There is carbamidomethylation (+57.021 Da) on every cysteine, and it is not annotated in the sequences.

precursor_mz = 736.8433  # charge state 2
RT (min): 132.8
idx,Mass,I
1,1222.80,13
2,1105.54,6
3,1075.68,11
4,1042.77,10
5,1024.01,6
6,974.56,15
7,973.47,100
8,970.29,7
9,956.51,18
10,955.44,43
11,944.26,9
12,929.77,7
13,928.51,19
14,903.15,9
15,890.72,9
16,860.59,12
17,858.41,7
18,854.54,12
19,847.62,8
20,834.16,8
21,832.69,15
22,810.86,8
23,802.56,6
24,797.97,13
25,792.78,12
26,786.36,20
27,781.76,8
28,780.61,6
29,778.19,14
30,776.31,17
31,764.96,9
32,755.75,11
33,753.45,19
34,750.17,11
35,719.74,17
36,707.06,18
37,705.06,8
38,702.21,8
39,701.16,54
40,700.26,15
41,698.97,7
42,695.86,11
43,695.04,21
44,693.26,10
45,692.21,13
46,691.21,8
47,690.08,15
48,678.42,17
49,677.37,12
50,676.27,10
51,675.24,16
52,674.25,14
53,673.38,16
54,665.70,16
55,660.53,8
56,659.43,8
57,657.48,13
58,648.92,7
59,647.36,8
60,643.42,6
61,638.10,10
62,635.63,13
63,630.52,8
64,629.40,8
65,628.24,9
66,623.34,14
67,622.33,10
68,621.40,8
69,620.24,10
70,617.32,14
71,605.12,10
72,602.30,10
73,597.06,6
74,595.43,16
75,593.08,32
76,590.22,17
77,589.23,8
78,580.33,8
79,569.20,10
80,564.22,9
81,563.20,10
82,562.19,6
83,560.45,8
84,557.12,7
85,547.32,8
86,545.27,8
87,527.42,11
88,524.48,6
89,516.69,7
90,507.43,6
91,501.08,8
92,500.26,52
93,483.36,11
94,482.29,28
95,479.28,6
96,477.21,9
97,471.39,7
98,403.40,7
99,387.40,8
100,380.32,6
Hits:
* DTLGLPEAMFFMT (99%)
Chemical formula: C67H101N13O20S2
Theoretical neutral mass: 1471.6727 Da
Error: -0.5 ppm
Matched intensity: 22%
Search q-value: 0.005
From protein: Probable anthranilate synthase component 1 (trp3, O94582)
Species: Schizosaccharomyces pombe
Annotated peaks: 545.27 (y4), 973.47 (y8), 387.40 (b4), 500.26 (b5), 928.51 (b9), 1075.68 (b10), 1222.80 (b11), 380.32 (y3-H2O), 858.41 (y7-H2O), 482.29 (b5-H2O), 483.36 (b5-H2O 13C), 501.08 (b5 13C), 974.56 (y8 13C)

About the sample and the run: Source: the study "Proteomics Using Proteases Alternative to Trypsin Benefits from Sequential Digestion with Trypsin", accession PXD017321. The sample comes from Schizosaccharomyces pombe OY26. Sample details: strain: oy26; material: whole cell lysate; extract: in-gel digest with AspN. For digestion, Asp-N was used. Peptides were fragmented with CID and the spectra were recorded on LTQ Orbitrap Elite. MS2 resolution: low (0.5 m/z tolerance).